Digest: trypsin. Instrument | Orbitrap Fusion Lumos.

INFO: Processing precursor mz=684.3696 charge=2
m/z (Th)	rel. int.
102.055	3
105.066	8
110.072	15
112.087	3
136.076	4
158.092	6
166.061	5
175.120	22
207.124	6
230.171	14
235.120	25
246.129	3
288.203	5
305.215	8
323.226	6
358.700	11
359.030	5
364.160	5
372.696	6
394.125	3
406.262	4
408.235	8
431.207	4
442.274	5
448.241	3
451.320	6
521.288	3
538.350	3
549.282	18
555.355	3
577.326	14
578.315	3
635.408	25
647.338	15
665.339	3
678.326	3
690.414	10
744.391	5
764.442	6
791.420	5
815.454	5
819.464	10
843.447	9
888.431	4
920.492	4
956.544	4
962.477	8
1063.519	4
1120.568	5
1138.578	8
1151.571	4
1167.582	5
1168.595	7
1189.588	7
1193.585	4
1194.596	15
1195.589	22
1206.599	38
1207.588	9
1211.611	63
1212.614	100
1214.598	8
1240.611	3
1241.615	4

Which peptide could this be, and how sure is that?
[TMTpro]-TGNLETC[Carbamidomethyl]LR (prob. 99%)

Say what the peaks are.
175.12: y1
549.28: y4
577.33: b3
690.41: b4
819.46: b5
962.48: y8
305.22: cleaved tag
158.09: y1-NH3
288.20: y2
791.42: y6
431.21: y3-NH3
1063.52: b7-NH3
920.49: b6
406.26: b1
888.43: y7-NH3
448.24: y3
678.33: y5
102.06: imm(E)
112.09: imm(R-NH3)

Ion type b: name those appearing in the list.
b1, b3, b4, b5 and b6.

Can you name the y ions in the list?
y1, y2, y3, y4, y5, y6 and y8.

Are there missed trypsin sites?
No missed cleavages.

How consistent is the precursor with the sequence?
Error in ppm: +3.4 (calculated m/z 684.3672).